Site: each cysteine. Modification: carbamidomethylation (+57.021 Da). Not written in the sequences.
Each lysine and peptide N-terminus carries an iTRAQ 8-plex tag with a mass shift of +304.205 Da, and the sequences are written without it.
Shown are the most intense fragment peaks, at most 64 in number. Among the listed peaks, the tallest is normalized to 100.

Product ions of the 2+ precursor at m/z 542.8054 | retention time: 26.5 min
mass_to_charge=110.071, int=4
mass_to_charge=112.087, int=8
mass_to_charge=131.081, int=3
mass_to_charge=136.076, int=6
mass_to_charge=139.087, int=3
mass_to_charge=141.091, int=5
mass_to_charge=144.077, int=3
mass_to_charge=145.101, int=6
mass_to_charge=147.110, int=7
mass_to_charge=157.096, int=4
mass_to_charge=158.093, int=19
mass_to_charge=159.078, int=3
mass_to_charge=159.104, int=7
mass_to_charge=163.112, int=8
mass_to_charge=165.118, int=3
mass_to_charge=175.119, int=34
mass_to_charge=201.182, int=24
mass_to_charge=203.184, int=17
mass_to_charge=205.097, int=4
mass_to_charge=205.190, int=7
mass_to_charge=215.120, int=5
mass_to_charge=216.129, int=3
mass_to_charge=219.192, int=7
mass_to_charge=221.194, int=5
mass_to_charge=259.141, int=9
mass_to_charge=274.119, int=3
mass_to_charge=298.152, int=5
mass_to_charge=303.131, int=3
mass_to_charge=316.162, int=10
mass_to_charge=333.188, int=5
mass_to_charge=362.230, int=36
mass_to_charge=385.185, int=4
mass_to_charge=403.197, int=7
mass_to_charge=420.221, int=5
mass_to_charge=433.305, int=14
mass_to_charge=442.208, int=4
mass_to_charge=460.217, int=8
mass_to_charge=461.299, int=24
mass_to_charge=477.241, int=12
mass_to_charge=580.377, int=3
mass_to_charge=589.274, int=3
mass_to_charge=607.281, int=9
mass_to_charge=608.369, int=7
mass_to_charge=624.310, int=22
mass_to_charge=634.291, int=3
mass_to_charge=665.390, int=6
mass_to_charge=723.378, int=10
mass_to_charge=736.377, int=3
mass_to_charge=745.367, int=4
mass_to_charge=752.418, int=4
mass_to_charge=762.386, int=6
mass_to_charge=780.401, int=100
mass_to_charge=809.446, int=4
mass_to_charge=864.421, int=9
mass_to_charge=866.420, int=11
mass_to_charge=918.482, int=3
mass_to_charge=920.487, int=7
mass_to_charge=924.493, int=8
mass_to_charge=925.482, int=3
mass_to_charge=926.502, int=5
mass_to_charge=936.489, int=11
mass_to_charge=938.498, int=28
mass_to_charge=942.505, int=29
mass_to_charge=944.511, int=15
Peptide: VGFGSGTR
Posterior probability: 0.60
Close rivals: GVFGSGTR (confidence 0.40)
The peaks leave doubt about the order of one residue pair.
Neutral mass: 1083.596 Da
Fragment annotation, assuming the first:
112.087 imm. R-NH3
158.093 y1-NH3
175.119 y1
259.141 y2-NH3
303.131 internal GSGT
316.162 y3-NH3
333.188 y3
403.197 y4-NH3
420.221 y4
433.305 a2
460.217 y5-NH3
461.299 b2
477.241 y5
580.377 a3
607.281 y6-NH3
608.369 b3
624.310 y6
665.390 b4
752.418 b5
809.446 b6

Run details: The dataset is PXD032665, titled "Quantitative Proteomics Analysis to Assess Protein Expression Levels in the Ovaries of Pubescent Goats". organism=Capra hircus. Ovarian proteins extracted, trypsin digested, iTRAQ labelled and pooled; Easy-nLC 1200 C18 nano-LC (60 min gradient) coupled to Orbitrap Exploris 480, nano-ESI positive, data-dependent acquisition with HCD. Conditions of this sample: strain: Anhui white goat; material: ovary; itraq mix: prepubertal and pubertal ovaries. The protein sample was treated with trypsin for digestion.